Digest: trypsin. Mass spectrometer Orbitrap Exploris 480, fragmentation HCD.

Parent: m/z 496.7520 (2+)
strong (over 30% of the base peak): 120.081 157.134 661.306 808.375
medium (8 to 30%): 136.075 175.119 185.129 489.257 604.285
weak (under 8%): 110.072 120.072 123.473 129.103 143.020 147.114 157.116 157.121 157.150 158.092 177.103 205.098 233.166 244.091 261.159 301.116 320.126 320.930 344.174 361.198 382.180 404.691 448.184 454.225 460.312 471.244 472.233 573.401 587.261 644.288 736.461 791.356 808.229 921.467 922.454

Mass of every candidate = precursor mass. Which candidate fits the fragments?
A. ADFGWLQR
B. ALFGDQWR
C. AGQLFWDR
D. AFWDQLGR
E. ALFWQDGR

B fits best. Matched b and y ions: 2 for A, 9 for B, 2 for C, 2 for D and 6 for E.

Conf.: very strong, 99%
Labelled peaks: 808.375 is y(6), 157.134 is a(2), 120.081 is imm F, 661.306 is y(5), 185.129 is b(2), 489.257 is y(3), 604.285 is y(4), 175.119 is y(1), 233.166 is internal LF-28, 404.691 is y(6)(2+), 205.098 is internal FG, 361.198 is y(2), 177.103 is internal FG-28, 472.233 is y(3)-17, 158.092 is y(1)-17, 344.174 is y(2)-17, 471.244 is y(3)-18, 261.159 is internal LF, 320.126 is internal FGD, 301.116 is internal GDQ, 587.261 is y(4)-17, 921.467 is y(7), 244.091 is internal DQ, 448.184 is internal FGDQ